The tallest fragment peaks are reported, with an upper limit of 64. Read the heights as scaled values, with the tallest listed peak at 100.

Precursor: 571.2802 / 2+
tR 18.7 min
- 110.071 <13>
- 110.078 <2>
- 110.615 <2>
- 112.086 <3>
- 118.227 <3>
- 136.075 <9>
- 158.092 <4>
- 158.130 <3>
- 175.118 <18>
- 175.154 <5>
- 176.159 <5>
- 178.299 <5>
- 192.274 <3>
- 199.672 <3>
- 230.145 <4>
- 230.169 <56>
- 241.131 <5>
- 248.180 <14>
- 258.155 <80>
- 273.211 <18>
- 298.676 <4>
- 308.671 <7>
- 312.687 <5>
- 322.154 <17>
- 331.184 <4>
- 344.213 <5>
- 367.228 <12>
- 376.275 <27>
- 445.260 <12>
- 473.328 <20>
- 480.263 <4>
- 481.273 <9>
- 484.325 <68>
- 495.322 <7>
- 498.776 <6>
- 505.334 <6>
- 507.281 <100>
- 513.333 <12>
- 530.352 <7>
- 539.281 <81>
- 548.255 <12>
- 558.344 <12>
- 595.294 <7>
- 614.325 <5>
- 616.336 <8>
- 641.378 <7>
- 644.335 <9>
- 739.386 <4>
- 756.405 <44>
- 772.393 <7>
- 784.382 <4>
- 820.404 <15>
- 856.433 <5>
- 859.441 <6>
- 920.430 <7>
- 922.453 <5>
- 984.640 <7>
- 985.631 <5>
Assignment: (tmt)-NTLM(ox)DM(ox)R - 90%
Monoisotopic mass: 1140.5470 Da
Precursor error: -1.0 ppm
Share of listed intensity explained: 43%
Neutral mass: 1140.546 Da
Interpreted peaks:
Imm-R-NH3	112.09
y1-NH3	158.09
y1	175.12
cleaved tag	230.17
y2-CH4SO	258.16
y2	322.15
b1	344.21
b2	445.26
a3	530.35
prec-CH4SO(2+)	539.28
b3	558.34
b4-CH4SO	641.38
b5-CH4SO	756.41
b5	820.40

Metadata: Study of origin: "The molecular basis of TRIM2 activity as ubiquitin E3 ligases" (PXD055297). The study covers Homo sapiens and Mus musculus. Sample details: method: TMT isobaric labelling, high pH reversed-phase fractionation, nanoLC-MS/MS DDA; fraction: fraction 7. Peptides were generated by digestion with trypsin. Peptides were fragmented with HCD.